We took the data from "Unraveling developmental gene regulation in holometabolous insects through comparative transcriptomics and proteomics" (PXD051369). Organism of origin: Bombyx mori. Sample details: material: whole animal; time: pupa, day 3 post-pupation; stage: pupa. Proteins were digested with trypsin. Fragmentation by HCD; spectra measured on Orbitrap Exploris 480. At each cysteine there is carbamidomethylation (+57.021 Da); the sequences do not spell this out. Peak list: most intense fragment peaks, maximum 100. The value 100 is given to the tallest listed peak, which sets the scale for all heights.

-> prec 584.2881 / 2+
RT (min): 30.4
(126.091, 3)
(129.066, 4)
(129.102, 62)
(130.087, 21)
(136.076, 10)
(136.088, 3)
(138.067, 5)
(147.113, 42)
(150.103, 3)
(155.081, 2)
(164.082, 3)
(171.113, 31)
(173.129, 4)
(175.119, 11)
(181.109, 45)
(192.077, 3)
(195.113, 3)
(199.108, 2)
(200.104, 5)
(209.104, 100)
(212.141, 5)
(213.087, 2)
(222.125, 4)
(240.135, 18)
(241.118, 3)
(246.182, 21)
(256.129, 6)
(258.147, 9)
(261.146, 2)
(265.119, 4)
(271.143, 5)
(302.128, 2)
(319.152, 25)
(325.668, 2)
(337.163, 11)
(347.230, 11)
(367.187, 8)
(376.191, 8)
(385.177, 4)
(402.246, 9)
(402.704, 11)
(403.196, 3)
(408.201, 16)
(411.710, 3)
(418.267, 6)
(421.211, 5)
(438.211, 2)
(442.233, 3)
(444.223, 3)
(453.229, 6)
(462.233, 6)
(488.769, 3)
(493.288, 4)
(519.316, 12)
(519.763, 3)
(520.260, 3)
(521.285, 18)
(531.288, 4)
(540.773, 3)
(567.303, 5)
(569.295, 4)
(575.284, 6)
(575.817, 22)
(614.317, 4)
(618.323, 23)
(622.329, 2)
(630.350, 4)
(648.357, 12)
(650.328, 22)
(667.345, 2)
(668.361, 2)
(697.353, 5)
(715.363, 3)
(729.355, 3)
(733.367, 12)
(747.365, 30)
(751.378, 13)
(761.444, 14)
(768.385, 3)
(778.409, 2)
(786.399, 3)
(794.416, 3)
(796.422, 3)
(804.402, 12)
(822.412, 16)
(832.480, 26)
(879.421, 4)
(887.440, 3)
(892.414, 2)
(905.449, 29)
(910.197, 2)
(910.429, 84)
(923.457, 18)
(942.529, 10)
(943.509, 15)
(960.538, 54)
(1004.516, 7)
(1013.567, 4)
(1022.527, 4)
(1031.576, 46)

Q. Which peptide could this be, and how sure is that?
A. (ac)-SKYESEGVAR
Confidence: 99%

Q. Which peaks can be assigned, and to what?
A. 136.076 is imm Y, 175.119 is y1+, 240.135 is b2-H2O+, 241.118 is b2-NH3+, 258.147 is b2+, 402.246 is y4+, 403.196 is b3-H2O+, 421.211 is b3+, 519.763 is y9++, 520.260 is y9++ isotope, 531.288 is y5+, 575.284 is parent-H2O++, 618.323 is y6+, 729.355 is y7-H2O+, 747.365 is y7+, 892.414 is y8-H2O+, 910.429 is y8+
Another precursor seems to contribute: HAQAIETATVK [z=2] - 147.113 is y1+, 209.104 is b2+, 246.182 is y2+, 337.163 is b3+, 347.230 is y3+, 408.201 is b4+, 418.267 is y4+, 519.316 is y5+, 521.285 is b5+, 648.357 is y6+, 650.328 is b6+, 751.378 is b7+, 761.444 is y7+, 822.412 is b8+, 832.480 is y8+, 923.457 is b9+, 960.538 is y9+, 1022.527 is b10+, 1031.576 is y10+